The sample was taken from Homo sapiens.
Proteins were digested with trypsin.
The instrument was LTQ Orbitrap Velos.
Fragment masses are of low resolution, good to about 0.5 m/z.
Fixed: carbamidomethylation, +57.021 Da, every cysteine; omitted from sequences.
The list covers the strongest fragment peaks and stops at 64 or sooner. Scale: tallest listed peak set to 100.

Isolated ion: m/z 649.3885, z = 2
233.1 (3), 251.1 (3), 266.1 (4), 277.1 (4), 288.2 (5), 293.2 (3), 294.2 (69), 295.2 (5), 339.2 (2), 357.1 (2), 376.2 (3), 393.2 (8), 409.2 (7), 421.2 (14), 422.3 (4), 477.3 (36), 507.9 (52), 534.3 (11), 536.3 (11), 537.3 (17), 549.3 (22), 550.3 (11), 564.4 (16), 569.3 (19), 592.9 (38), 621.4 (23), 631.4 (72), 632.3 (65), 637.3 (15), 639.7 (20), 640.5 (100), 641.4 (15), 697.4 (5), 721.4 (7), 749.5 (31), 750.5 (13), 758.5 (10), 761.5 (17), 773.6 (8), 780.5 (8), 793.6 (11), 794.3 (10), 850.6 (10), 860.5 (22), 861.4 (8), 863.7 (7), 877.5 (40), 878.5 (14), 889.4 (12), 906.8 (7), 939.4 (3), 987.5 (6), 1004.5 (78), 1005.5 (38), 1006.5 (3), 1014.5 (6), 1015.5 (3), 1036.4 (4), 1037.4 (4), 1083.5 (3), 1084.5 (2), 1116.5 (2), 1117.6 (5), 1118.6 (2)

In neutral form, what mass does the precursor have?
The m/z less the proton mass (1.00728), all multiplied by 2, is 1296.762 Da.

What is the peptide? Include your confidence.
LGLHQVLQDLR(+6) (0.99)

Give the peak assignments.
{"640.5": "precursor-H2O++", "1004.5": "b9", "631.4": "b6-NH3", "294.2": "y2", "507.9": "y8++", "877.5": "y7", "1005.5": "b9 isotope", "592.9": "y10++", "749.5": "y6", "549.3": "b5", "860.5": "y7-NH3", "537.3": "y4", "761.5": "b7", "564.4": "y9++", "421.2": "b4", "878.5": "y7 isotope", "750.5": "y6 isotope", "889.4": "b8", "393.2": "a4", "861.4": "y7-NH3 isotope", "409.2": "y3", "1014.5": "y8", "987.5": "b9-NH3", "1117.6": "b10", "277.1": "y2-NH3", "266.1": "b3-H2O", "422.3": "b4 isotope", "1015.5": "y8 isotope", "1118.6": "b10 isotope"}